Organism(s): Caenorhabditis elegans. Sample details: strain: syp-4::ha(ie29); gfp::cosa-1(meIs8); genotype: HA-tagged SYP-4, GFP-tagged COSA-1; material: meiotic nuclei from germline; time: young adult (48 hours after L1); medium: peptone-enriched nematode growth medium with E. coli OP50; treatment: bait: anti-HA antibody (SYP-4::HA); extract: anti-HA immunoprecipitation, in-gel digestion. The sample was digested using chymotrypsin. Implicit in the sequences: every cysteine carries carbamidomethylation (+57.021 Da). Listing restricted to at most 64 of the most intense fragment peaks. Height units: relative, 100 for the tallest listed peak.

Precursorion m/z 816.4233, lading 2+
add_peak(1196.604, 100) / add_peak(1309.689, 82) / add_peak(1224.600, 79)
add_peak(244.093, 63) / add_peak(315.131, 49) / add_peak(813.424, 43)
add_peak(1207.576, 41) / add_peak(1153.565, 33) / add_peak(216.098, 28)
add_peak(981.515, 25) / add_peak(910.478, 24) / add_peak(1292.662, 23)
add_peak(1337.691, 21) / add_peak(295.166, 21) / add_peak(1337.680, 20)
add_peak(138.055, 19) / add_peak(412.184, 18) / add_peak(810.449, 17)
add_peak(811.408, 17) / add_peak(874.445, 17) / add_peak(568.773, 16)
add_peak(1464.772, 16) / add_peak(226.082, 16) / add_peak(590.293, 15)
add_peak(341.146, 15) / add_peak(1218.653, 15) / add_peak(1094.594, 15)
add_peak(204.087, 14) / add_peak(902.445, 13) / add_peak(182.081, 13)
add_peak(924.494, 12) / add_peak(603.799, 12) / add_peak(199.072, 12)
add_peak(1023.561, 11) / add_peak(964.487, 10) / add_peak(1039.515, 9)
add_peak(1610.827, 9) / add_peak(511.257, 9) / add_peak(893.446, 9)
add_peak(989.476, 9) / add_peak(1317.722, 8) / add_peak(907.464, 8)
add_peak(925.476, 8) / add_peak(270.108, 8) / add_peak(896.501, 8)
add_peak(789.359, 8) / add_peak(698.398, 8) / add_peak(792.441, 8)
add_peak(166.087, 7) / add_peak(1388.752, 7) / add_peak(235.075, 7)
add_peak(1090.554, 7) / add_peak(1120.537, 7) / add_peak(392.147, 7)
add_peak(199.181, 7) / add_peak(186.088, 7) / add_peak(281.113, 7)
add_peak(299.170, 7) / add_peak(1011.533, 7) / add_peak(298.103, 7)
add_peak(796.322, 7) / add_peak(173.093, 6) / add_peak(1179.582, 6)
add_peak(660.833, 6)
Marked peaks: 182.081 [y1] | 295.166 [y2] | 1090.554 [y9] | 1218.653 [y10] | 1317.722 [y11] | 1388.752 [y12] | 244.093 [b2] | 315.131 [b3] | 698.398 [b6] | 813.424 [b7] | 910.478 [b8] | 1039.515 [b9] | 1153.565 [b10] | 1224.600 [b11] | 1337.680 [b12] | 226.082 [b2-H2O] | 298.103 [b3-NH3] | 893.446 [b8-NH3] | 511.257 [b9-H2O^2] | 568.773 [b10-NH3^2] | 1207.576 [b11-NH3] | 603.799 [b11-H2O^2] | 660.833 [b12-NH3^2] | 216.098 [a2] | 1196.604 [a11] | 1309.689 [a12] | 186.088 [int(NA)] | 299.170 [int(NAI)] | 341.146 [int(PEN)] | 412.184 [int(PENA)]
Rank 1: NEAVKRDPENAILY - 99%
Backbone bonds with an ion: 12 of 13
Protein match: Stress-induced-phosphoprotein 1 (sti-1, O16259)
Protein's organism: Caenorhabditis elegans
Precursor neutral mass: 1630.832 Da
Residues whose order the peaks leave open: N1-E2